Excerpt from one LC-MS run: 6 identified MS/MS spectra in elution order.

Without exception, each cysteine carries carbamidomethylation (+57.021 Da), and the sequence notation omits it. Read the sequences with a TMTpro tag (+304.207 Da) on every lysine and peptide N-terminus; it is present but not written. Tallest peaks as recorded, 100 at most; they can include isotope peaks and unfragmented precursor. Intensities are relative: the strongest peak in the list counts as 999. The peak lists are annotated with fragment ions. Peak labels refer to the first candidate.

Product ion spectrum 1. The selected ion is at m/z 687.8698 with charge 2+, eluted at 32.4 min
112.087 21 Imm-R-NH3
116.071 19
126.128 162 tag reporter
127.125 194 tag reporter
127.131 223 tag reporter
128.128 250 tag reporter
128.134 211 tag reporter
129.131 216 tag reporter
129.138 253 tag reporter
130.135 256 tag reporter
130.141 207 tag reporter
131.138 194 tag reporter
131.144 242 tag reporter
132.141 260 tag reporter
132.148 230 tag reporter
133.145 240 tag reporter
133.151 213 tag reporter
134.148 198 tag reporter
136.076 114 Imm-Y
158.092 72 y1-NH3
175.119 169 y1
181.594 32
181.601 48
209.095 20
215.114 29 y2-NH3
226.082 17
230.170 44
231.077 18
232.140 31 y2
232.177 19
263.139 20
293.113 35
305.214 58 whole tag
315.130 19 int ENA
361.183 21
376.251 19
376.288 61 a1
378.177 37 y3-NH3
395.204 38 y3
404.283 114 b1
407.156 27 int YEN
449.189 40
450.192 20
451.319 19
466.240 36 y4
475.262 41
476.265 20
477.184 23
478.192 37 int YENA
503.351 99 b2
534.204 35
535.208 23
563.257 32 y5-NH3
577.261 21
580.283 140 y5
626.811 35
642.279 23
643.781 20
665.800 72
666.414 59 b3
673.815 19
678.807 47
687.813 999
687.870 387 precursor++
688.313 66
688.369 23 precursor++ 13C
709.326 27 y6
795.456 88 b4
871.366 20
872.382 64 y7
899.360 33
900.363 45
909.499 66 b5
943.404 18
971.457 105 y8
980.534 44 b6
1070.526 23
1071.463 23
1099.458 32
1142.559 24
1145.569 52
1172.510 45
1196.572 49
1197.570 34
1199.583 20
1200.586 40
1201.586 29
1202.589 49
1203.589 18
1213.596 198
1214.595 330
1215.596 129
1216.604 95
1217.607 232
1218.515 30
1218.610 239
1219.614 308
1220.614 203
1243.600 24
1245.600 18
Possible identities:
1) VVYENAYGR [0.99]
Share of listed intensity explained: 57%
Organism: Mus musculus

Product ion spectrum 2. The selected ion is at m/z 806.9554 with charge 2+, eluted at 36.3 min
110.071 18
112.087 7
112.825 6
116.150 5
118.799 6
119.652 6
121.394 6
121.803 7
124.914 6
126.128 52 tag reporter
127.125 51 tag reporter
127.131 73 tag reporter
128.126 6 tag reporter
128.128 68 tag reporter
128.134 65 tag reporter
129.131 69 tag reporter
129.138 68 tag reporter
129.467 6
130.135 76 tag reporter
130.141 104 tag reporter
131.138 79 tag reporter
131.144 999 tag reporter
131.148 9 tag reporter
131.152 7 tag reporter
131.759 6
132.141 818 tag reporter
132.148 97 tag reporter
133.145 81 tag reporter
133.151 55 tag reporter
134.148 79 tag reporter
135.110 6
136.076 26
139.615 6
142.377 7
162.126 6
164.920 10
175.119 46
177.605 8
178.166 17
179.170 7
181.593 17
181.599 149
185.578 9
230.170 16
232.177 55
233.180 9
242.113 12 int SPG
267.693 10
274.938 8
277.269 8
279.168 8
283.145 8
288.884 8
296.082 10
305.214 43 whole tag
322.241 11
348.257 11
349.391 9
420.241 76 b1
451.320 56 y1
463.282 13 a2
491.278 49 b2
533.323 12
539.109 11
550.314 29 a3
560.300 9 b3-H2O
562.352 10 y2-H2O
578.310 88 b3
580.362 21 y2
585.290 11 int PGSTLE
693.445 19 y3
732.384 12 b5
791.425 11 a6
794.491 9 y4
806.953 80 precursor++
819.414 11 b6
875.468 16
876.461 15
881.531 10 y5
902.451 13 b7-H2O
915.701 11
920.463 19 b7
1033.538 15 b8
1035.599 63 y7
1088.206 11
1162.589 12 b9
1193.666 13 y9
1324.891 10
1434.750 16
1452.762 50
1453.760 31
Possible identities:
1) DASPGSTLEK [0.99]
Share of listed intensity explained: 83%
Organism: Mus musculus

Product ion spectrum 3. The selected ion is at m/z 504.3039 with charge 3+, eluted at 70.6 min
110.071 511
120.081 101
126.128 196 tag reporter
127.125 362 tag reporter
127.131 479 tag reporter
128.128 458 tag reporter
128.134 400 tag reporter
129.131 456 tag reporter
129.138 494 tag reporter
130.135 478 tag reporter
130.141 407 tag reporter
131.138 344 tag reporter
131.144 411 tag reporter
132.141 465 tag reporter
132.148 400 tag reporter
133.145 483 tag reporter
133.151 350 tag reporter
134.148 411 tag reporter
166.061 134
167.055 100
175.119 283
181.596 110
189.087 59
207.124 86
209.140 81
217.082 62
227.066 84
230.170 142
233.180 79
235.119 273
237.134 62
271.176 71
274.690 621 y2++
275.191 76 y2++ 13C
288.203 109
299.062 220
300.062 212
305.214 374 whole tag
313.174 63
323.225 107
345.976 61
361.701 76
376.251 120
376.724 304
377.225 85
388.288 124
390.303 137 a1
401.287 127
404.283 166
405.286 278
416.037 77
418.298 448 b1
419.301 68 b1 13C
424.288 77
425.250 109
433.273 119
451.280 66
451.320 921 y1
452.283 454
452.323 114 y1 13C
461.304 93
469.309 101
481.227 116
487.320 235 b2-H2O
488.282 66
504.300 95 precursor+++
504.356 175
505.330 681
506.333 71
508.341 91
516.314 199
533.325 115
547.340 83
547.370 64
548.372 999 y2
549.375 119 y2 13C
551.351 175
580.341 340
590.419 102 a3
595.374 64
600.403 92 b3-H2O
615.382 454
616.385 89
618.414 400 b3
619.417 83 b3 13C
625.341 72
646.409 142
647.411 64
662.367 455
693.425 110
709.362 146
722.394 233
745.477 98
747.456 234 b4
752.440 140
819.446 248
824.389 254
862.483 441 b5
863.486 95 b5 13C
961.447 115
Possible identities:
1) LSLEDTPK [0.98]
Share of listed intensity explained: 54%
Organism: Mus musculus

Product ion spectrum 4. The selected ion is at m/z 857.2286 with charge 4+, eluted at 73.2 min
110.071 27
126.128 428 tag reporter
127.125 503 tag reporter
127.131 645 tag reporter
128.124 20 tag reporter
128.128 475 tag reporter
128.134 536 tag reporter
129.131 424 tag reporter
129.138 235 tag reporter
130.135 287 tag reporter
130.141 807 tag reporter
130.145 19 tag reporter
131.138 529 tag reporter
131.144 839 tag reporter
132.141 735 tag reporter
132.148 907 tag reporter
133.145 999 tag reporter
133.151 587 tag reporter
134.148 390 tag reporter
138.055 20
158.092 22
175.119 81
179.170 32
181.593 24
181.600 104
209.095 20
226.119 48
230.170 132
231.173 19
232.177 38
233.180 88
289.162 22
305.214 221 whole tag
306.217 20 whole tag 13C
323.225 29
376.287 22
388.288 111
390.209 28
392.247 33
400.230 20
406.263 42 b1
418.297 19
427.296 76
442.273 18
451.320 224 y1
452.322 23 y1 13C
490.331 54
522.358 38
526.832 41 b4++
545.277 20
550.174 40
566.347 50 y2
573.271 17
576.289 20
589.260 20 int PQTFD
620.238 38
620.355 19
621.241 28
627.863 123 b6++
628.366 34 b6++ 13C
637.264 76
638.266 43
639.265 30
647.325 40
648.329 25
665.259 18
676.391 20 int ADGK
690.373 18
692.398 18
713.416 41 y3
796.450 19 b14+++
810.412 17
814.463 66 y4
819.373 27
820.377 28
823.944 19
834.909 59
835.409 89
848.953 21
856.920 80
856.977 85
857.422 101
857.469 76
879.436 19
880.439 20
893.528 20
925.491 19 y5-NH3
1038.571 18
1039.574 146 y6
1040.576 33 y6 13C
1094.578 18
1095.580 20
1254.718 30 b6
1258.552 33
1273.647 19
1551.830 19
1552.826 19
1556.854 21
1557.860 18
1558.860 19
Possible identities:
1) TKVDSDITNEADGKPQTFDK [0.99]
Share of listed intensity explained: 81%
Organism: Mus musculus

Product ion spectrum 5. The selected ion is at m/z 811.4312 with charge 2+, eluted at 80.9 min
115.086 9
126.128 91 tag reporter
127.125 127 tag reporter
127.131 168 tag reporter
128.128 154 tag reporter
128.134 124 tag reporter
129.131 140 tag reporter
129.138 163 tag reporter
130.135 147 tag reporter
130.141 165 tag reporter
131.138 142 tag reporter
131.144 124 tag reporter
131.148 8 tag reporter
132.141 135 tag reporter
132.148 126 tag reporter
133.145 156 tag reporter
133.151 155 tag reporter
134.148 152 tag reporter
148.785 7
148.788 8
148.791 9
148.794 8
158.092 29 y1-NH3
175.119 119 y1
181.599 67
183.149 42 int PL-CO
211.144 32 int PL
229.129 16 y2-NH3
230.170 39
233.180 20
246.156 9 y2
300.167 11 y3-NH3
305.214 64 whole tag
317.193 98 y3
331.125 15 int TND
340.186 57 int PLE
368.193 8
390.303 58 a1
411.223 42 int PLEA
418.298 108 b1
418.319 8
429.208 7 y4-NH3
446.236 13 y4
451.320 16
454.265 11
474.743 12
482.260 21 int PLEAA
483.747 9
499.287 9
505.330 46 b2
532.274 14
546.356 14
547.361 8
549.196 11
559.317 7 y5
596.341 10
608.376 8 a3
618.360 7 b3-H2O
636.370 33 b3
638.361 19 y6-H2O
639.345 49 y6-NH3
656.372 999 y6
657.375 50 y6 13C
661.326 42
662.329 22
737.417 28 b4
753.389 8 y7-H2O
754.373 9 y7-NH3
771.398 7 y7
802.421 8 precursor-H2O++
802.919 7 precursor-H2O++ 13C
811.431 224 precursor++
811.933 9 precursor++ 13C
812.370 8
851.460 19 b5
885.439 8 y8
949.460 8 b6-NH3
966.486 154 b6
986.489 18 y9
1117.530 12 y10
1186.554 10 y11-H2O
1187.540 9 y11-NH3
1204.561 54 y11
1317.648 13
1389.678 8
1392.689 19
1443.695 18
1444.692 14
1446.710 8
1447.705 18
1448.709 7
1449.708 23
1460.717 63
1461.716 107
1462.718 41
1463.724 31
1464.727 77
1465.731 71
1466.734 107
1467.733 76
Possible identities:
1) LSMTNDPLEAAR [0.99]
Share of listed intensity explained: 82%
Organism: Mus musculus

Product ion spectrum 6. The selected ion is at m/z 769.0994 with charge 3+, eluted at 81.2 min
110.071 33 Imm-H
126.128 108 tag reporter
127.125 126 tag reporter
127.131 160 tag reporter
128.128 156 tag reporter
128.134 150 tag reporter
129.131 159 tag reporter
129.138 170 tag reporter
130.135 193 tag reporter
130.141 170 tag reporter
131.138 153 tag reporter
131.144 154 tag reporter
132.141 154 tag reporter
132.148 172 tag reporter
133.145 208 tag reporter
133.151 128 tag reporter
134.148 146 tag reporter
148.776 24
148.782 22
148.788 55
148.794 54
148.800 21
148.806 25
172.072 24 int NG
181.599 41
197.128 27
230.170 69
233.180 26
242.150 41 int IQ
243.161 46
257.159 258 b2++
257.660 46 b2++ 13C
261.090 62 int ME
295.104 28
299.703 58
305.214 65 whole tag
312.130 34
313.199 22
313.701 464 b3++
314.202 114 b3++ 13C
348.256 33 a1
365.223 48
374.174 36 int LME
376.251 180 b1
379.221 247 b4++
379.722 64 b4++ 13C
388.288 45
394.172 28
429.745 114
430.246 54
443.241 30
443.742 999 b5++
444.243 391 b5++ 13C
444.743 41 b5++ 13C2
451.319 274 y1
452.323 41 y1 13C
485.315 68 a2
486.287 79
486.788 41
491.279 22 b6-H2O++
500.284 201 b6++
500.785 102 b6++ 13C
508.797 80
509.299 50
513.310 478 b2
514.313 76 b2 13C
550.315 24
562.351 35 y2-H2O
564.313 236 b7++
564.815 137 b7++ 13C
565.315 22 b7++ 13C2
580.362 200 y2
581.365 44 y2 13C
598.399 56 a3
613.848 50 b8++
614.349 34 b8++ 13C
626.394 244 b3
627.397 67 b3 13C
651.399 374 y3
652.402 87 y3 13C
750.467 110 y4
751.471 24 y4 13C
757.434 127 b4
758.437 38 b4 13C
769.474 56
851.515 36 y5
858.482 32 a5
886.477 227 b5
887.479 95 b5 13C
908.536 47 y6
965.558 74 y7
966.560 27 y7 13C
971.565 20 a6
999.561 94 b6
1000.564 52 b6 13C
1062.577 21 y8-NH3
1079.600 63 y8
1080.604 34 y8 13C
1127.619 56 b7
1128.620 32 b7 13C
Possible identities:
1) AHLMEIQVNGGTVAEK [0.99]
Share of listed intensity explained: 89%
Organism: Mus musculus

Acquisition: Source organism: Mus musculus. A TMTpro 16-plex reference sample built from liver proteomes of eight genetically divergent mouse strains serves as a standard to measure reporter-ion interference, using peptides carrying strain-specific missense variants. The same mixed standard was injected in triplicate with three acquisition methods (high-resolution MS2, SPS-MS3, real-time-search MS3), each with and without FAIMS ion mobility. Mouse liver proteins digested with trypsin, peptides labelled with TMTpro 16-plex, pooled 1:1 across channels, C18 SPE; Orbitrap Eclipse LC-MS with hrMS2, SPS-MS3 or RTS-MS3 acquisition, with or without FAIMS. The sample: material: liver; mixed channels: liver from 8 mouse strains (129S1/SvImJ, A/J, C57BL/6J, CAST/EiJ, NOD/ShiLtJ, NZO/HlLtJ, PWK/PhJ, WSB/EiJ). Digestion enzyme: trypsin. Fragmentation: HCD; instrument: Orbitrap Eclipse.